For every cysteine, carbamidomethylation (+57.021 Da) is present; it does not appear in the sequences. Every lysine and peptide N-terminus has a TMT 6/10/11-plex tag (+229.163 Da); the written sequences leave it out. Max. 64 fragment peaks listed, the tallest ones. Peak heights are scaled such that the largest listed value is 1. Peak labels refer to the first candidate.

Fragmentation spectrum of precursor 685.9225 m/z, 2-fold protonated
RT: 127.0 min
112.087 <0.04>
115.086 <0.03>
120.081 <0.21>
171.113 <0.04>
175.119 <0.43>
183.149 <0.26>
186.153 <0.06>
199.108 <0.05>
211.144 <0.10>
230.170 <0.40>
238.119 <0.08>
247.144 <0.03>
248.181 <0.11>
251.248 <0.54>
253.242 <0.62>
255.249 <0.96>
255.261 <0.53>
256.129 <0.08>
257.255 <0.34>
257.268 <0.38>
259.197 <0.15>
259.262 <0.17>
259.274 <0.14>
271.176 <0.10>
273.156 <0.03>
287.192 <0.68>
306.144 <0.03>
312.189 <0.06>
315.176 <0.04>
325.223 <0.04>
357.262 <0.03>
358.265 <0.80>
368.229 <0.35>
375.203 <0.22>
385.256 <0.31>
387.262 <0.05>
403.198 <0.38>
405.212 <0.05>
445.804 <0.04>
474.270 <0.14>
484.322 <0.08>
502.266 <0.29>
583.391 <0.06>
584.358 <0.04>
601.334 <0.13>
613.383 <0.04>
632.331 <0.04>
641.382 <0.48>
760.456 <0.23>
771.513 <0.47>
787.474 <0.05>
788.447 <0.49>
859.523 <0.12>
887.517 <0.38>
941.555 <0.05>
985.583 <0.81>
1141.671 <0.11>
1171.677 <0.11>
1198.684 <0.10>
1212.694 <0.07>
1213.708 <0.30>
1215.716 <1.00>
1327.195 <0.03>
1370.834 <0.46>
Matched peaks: y1 +R (175.119), y3 +PI (385.256), y4 +V (484.322), y5 +V (583.391), y7 +GF (787.474), y9 +PT (985.583), b1 +G (287.192), b4 +VPT (584.358), b5 +G (641.382), b6 +F (788.447), b7 +V (887.517), y2-NH3 (271.176), y3-NH3 (368.229), a1 (259.197), a2 (358.265), a5 (613.383), a6 (760.456), a7 (859.523), p (1370.834), int. PTG-H2O (238.119), int. PTG (256.129), int. TGF (306.144), int. PTGF (403.198), int. TGFV (405.212), int. PTGFV (502.266), int. PTGFVV (601.334), immonium R-NH3 (112.087), immonium F (120.081), tag ion (230.170)
Assignment: GVPTGFVVPIR, probability 0.99
PTMs: only the fixed ones; Molecular formula: C62[13C]4H108N15[15N]O15; Intensity explained: 52%; Backbone bonds with an ion: 8 of 10; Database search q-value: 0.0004; Neutral mass: 1369.830 Da

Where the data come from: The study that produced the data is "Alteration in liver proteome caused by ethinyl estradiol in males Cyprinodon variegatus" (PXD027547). Biological source: Cyprinodon variegatus. Recorded for this sample: run type: fraction series; material: liver; sex: male; TMT mix: 5 ethinyl estradiol 100 ng/L pools and 5 solvent control (DMSO) pools; time: 7 days exposure. Proteins were proteolysed with trypsin. Analysis was carried out on LTQ Orbitrap Elite.